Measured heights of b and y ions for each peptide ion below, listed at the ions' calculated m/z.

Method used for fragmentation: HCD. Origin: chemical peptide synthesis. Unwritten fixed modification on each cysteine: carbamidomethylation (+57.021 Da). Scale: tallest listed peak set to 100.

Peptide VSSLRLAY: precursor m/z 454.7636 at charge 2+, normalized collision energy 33
182.081 17 y1
187.108 12 b2
253.118 3 y2
522.303 8 y4
543.325 5 b5
635.388 11 y5
656.409 4 b6
722.420 72 y6
727.446 7 b7
809.452 100 y7

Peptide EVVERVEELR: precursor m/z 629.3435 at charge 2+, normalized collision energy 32
175.119 45 y1
229.118 25 b2
288.203 100 y2
328.187 3 b3
401.233 22 y6 2+
417.246 13 y3
457.229 3 b4
515.288 4 y8 2+
546.288 10 y4
564.822 27 y9 2+
613.330 9 b5
645.357 18 y5
712.399 2 b6
841.441 23 b7
970.484 88 b8
1083.568 16 b9

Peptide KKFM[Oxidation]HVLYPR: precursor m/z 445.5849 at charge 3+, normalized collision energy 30
129.102 100 b2 2+
175.119 30 y1
257.197 2 b2
272.172 12 y2
344.684 6 b5 2+
392.727 8 y6 2+
394.218 19 b6 2+
435.235 35 y3
450.760 5 b7 2+
466.245 6 y7 2+
532.292 6 b8 2+
539.779 14 y8 2+
548.319 80 y4
603.826 68 y9 2+
647.388 20 y5
688.360 7 b5
784.446 6 y6
787.428 5 b6

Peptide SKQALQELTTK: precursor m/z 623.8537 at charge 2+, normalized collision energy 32
147.113 17 y1
216.134 82 b2
248.160 21 y2
344.193 38 b3
349.208 29 y3
415.230 18 b4
462.292 21 y4
516.290 4 y9 2+
528.314 12 b5
580.338 18 y10 2+
591.335 24 y5
656.373 5 b6
719.393 36 y6
785.415 7 b7
832.477 50 y7
898.499 6 b8
903.515 100 y8
999.547 5 b9
1031.573 99 y9

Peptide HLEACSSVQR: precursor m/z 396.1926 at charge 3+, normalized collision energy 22
152.092 1 y2 2+
175.119 13 y1
201.627 7 y3 2+
226.119 4 b4 2+
245.143 8 y4 2+
251.150 19 b2
288.659 9 y5 2+
303.178 64 y2
306.134 13 b5 2+
349.650 1 b6 2+
368.674 6 y6 2+
380.193 22 b3
402.246 75 y3
451.230 74 b4
489.278 81 y4
576.310 100 y5
611.261 28 b5
698.293 10 b6
736.341 1 y6
785.325 7 b7

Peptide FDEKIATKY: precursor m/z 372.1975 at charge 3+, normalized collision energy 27
182.081 44 y1
241.634 2 y4 2+
263.103 20 b2
310.176 34 y2
362.224 18 y6 2+
392.145 7 b3
411.224 27 y3
426.745 26 y7 2+
482.261 63 y4
484.258 100 y8 2+
520.240 4 b4
595.345 35 y5
633.324 3 b5
723.440 16 y6

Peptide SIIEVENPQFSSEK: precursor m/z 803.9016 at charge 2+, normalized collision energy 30
147.113 4 y1
201.123 73 b2
276.155 2 y2
314.207 32 b3
363.187 11 y3
411.703 1 y7 2+
443.250 39 b4
450.219 21 y4
468.725 1 y8 2+
542.318 9 b5
582.780 2 y10 2+
597.288 19 y5
671.361 4 b6
703.844 2 y12 2+
725.346 5 y6
785.404 2 b7
822.399 100 y7
936.442 53 y8
1065.485 71 y9
1164.553 61 y10
1293.596 44 y11
1406.680 15 y12

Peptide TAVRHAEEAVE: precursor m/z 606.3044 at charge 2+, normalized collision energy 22
148.060 4 y1
247.129 10 y2
318.166 2 y3
383.204 1 b7 2+
428.262 1 b4
447.209 2 y4
447.725 10 b8 2+
483.244 100 b9 2+
520.262 2 y9 2+
532.778 86 b10 2+
565.320 1 b5
636.358 2 b6
765.400 2 b7
894.443 2 b8
965.480 8 b9
1064.548 2 b10

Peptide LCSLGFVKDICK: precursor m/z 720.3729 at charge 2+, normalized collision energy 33
147.113 23 y1
274.122 74 b2
307.143 55 y2
361.154 50 b3
420.228 27 y3
455.247 2 y7 2+
474.238 2 b4
483.758 9 y8 2+
510.763 2 b9 2+
531.260 2 b5
535.254 38 y4
540.299 10 y9 2+
583.816 25 y10 2+
663.349 46 y5
663.831 49 y11 2+
678.328 5 b6
762.418 38 y6
777.396 2 b7
905.491 4 b8
909.486 25 y7
966.508 100 y8
1020.518 27 b9
1079.592 28 y9
1133.602 12 b10
1166.624 85 y10
1293.633 3 b11
1326.654 8 y11

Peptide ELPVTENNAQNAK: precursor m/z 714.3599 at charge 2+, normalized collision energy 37
147.113 16 y1
218.150 18 y2
243.134 26 b2
332.193 38 y3
340.187 6 b3
460.251 25 y4
495.236 1 y9 2+
531.289 26 y5
593.297 15 y11 2+
645.331 20 y6
759.374 39 y7
888.417 26 y8
989.465 100 y9
1088.533 23 y10
1185.586 15 y11

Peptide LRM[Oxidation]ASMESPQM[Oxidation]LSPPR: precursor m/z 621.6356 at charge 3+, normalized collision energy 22
175.119 4 y1
369.224 57 y3
418.194 9 b7 2+
456.257 52 y4
461.710 22 b8 2+
471.247 100 y8 2+
514.763 17 y9 2+
569.341 30 y5
574.265 13 b10 2+
647.783 43 b11 2+
704.325 30 b12 2+
716.376 17 y6
747.841 48 b13 2+
835.380 22 b7
844.435 4 y7
922.412 57 b8
941.487 22 y8

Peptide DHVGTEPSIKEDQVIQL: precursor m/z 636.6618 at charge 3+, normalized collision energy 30
132.102 43 y1
253.093 98 b2
260.160 85 y2
352.162 65 b3
373.245 11 y3
409.183 15 b4
510.231 15 b5
597.293 11 b11 2+
639.273 89 b6
654.807 17 b12 2+
715.398 39 y6
718.836 89 b13 2+
736.326 4 b7
768.370 100 b14 2+
823.358 15 b8
824.912 24 b15 2+
888.942 4 b16 2+
936.442 54 b9
1064.537 11 b10
1193.580 7 b11
1308.607 2 b12

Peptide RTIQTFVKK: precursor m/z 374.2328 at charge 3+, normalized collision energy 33
147.113 34 y1
187.642 1 y3 2+
250.153 4 b4 2+
258.156 57 b2
261.176 6 y4 2+
275.208 51 y2
311.700 2 y5 2+
371.240 100 b3
374.276 28 y3
499.299 29 b4
521.345 17 y4
600.346 9 b5
622.392 11 y5
747.415 2 b6